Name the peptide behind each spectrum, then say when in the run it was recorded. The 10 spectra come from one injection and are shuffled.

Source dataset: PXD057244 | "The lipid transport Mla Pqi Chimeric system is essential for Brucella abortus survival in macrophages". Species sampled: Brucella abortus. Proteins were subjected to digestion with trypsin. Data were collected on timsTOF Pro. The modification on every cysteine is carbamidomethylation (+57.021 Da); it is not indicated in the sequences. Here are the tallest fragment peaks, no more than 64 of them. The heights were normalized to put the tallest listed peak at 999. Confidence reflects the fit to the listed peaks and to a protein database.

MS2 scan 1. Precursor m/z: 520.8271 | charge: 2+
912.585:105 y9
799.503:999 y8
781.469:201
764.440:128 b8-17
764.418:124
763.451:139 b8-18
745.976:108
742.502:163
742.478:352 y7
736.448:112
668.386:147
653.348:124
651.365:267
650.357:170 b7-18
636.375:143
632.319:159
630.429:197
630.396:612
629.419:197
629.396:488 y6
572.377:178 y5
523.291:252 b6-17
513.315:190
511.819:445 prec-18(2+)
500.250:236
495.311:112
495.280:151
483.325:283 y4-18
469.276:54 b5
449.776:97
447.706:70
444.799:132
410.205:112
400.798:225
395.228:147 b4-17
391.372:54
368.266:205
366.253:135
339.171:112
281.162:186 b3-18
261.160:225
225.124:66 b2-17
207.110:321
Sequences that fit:
1. QIGLGAQILK - 99%
Retention time: 35.1 min

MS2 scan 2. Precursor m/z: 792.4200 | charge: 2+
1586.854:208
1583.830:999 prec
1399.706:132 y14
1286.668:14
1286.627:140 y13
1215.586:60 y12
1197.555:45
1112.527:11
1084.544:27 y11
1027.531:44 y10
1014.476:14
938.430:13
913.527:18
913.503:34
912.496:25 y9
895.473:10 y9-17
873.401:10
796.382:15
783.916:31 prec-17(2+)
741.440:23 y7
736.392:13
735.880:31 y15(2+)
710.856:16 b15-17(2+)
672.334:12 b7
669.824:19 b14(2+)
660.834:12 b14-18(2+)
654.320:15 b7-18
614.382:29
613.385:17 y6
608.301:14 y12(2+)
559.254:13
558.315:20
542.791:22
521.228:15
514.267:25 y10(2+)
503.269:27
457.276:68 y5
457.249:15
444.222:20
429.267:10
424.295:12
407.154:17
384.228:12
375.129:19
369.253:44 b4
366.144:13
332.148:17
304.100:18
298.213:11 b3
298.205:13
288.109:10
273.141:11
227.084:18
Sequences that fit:
1. IALAMGDGNQRPGGVK - 99%
Retention time: 23.2 min

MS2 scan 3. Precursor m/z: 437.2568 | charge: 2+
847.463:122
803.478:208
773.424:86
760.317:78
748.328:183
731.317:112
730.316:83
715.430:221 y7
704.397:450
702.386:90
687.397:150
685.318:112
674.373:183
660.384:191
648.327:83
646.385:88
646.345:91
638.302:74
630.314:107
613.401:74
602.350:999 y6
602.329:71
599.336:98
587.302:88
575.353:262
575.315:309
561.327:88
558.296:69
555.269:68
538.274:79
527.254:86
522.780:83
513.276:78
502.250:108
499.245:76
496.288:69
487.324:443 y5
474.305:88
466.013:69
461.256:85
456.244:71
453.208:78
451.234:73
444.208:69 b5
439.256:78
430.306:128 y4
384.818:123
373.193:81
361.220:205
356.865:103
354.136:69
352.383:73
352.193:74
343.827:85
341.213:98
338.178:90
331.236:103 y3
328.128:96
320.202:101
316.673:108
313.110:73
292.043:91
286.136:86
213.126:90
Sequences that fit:
1. ASIDGVALK - 99%
Probably mixed in: GLETLSVR, charge 2, m/z 437.75; its peaks: y3 361.220, y4 474.305, y5 575.353, y6 704.397
Retention time: 25.2 min

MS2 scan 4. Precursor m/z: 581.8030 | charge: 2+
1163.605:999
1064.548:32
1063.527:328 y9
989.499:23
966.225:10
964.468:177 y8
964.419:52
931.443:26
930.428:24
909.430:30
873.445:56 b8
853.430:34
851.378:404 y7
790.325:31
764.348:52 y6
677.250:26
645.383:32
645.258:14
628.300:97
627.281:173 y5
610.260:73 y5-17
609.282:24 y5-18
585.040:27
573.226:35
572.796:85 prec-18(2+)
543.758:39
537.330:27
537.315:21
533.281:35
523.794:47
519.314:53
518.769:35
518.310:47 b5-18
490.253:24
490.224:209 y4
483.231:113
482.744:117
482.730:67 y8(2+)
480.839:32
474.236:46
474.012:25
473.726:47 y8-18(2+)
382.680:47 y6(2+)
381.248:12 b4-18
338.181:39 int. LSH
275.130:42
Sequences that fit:
1. VVLSHHAEDR - 99%
Retention time: 8.8 min

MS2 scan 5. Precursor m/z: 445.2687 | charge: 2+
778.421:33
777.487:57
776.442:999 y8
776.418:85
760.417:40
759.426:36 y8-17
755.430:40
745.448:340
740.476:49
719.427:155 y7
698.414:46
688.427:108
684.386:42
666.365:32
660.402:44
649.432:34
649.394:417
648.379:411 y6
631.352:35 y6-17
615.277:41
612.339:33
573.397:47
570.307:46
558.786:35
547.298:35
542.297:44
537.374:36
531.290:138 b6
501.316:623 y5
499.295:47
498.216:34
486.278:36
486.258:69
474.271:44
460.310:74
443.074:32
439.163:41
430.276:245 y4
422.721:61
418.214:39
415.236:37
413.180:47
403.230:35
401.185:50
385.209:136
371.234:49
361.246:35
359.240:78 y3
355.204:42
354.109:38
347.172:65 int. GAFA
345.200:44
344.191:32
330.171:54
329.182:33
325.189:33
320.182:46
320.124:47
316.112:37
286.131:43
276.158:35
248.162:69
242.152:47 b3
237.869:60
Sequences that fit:
1. IGAFAAIAR - 99%
Retention time: 31.0 min

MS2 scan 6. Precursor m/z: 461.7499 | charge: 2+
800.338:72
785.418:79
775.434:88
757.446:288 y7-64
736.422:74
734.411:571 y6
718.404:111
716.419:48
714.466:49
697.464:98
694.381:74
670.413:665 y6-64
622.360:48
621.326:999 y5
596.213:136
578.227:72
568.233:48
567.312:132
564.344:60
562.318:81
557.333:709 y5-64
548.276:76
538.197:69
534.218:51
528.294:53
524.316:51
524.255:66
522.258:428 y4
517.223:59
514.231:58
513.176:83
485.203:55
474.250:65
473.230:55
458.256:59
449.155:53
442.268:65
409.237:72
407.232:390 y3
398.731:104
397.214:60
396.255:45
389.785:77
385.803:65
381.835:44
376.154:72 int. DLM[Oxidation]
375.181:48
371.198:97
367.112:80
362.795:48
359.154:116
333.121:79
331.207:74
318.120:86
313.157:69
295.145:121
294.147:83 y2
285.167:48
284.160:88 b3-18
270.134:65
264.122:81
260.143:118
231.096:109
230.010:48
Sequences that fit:
1. TSIVDLM[Oxidation]K - 99%
Retention time: 33.7 min

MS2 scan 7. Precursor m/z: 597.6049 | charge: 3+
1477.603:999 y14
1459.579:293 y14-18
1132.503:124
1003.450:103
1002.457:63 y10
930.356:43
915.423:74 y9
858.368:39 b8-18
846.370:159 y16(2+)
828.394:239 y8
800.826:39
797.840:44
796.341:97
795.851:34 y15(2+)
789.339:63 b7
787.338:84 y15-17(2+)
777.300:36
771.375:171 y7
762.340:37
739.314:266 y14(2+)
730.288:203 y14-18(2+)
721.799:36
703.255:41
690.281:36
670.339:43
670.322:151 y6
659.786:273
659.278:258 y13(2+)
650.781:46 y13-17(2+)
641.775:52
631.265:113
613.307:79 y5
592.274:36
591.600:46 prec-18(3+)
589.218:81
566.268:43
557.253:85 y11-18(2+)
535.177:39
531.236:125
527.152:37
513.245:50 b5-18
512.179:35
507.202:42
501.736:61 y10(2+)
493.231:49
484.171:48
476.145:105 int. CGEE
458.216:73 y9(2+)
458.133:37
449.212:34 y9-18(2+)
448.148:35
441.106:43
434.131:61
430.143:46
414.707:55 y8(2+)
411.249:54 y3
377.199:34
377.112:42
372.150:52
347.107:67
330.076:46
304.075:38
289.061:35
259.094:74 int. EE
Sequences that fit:
1. VTICGEESSGTGSDHVR - 99%
Retention time: 15.0 min

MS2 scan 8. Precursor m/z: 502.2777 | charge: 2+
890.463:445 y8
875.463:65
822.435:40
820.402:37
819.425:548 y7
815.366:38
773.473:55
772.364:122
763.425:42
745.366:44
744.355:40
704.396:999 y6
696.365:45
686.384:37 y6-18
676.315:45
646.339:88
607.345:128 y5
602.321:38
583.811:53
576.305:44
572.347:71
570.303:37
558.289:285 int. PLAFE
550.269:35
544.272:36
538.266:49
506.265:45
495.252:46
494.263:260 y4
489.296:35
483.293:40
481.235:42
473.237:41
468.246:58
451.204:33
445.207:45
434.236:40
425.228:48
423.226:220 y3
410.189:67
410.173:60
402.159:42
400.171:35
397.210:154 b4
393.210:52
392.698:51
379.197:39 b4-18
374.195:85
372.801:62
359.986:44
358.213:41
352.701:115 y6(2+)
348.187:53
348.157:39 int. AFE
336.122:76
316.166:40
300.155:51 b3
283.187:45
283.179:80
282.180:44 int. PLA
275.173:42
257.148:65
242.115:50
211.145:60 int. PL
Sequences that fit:
1. IADPLAFEK - 99%
Retention time: 34.2 min

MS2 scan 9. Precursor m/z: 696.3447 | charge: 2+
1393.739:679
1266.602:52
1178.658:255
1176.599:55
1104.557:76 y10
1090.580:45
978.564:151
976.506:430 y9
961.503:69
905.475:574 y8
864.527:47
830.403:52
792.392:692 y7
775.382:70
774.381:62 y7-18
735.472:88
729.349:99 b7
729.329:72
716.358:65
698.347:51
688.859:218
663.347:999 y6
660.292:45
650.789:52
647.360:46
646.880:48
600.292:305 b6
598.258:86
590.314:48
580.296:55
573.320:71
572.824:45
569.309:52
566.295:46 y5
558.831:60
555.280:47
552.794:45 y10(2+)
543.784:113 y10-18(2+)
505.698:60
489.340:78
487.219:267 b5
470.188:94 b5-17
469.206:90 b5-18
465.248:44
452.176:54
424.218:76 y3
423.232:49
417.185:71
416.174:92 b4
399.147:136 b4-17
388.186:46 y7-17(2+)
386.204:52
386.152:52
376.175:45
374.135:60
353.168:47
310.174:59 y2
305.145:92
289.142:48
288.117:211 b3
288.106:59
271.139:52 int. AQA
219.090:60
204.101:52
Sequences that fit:
1. TDAQALEPAANYK - 99%
Retention time: 21.6 min

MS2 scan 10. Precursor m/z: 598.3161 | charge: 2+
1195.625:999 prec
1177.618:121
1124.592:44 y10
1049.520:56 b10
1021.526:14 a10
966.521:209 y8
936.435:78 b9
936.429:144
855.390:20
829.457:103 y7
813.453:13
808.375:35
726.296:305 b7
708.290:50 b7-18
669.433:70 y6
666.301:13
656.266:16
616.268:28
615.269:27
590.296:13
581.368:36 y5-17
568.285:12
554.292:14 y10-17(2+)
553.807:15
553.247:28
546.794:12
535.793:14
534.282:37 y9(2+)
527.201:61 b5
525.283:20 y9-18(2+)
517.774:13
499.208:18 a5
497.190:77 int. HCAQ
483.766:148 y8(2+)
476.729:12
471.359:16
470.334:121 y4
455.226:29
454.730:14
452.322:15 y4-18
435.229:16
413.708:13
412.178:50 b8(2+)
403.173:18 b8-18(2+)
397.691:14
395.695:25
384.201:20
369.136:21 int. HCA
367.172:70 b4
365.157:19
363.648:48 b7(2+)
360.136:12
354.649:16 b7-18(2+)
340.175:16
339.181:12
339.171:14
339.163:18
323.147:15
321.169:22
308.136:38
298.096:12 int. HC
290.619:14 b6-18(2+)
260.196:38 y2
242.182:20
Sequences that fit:
1. AGTHCAQPLLK - 99%
Retention time: 14.1 min